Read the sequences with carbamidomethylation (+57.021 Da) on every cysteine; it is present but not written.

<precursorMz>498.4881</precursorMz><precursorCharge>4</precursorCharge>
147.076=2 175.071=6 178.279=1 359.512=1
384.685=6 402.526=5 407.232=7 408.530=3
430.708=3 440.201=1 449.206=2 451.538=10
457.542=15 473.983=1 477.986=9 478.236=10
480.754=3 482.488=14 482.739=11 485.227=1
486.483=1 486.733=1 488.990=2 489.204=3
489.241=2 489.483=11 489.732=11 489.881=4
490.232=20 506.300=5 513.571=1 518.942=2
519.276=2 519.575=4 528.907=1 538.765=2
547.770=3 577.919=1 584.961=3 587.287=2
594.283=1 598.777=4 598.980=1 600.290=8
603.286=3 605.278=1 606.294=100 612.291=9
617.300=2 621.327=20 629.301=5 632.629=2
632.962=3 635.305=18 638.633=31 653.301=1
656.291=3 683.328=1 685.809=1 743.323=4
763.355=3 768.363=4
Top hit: SSGSLGHRPSQEM(+15.99)DVM(+15.99)LK
How sure: near certain, 99%
Elemental formula: C80H135N25O30S2 | Calculated monoisotopic mass: 1989.9248 Da | Explained intensity: 58% | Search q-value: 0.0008 | From protein: Centrosomal protein of 170 kDa (Cep170, Q6A065) | Location: 460-477 | Species: Mus musculus
Ion assignments: y3 (407.232), y4 (506.300), y5 (621.327), y6 (768.363), y6^2+ (384.685), y7^2+ (449.206), y10^2+ (605.278), y11^2+ (683.328), y15^3+ (587.287), y16^3+ (606.294), y17^3+ (635.305), b2 (175.071), b11^2+ (547.770), b12^2+ (612.291), b12^3+ (408.530), b13^2+ (685.809), b13^3+ (457.542), b14^2+ (743.323), b15^3+ (528.907), b16^3+ (577.919), y7-18^2+ (440.201), b11-18^2+ (538.765), b12-18^2+ (603.286), a2 (147.076), parent-64^4+ (482.488), parent-64^4+ isotope (482.739)

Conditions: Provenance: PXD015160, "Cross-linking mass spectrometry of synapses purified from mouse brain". The sample is from Mus musculus. Recorded for this sample: material: hippocampal synaptosomes; treatment: DSSO cross-linking. Proteins were proteolysed with trypsin. Instrument and fragmentation method: LTQ Orbitrap, CID.